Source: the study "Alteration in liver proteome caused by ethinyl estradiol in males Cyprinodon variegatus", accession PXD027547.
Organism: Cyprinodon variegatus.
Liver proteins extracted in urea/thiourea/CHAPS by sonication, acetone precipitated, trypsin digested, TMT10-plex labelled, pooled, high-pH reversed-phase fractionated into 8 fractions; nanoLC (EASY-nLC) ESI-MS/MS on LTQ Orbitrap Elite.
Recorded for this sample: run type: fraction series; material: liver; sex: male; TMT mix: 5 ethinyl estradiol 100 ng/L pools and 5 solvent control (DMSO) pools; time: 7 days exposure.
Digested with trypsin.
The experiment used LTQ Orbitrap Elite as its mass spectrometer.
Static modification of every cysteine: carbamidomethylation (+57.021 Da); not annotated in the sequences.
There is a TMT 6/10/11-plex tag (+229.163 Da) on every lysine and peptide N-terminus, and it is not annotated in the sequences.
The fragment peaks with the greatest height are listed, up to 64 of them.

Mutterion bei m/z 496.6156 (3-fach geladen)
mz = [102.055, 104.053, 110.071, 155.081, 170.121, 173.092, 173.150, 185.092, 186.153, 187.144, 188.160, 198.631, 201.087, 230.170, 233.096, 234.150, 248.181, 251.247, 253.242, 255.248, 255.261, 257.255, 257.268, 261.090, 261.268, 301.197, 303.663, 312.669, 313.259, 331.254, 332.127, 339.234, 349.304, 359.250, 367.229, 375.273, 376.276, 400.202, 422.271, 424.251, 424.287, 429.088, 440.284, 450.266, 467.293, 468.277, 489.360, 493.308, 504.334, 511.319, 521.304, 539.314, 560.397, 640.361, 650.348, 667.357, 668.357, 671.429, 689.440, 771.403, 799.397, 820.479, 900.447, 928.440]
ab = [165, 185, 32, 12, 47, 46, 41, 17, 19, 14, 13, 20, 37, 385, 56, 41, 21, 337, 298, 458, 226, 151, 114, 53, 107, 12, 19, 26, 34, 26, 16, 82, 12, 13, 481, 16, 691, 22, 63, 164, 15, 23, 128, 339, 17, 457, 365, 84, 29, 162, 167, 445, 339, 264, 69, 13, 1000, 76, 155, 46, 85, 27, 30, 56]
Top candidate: HTAEMEALK
Match confidence: very strong, 99%
Chemical formula: C59[13C]8H112N14[15N]2O19S; Theoretical neutral mass: 1486.8219 Da; Error: +2.0 ppm; Bond coverage: 8 of 8; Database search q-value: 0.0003; From protein: Apolipoprotein A-Ib (A0A3Q2D4Y7); Organism: Cyprinodon variegatus
Marked peaks: 376.276: y1, 489.360: y2, 560.397: y3, 689.440: y4, 820.479: y5, 367.229: b1, 468.277: b2, 539.314: b3, 668.357: b4, 799.397: b5, 400.202: b5^2, 928.440: b6, 359.250: y1-NH3, 671.429: y4-H2O, 450.266: b2-H2O, 521.304: b3-H2O, 650.348: b4-H2O, 339.234: a1, 440.284: a2, 511.319: a3, 640.361: a4, 771.403: a5, 900.447: a6, 155.081: int. TA-H2O, 173.092: int. TA, 201.087: int. AE, 233.096: int. EM-CO, 261.090: int. EM, 332.127: int. AEM, 102.055: imm(E), 104.053: imm(M), 110.071: imm(H), 230.170: intact tag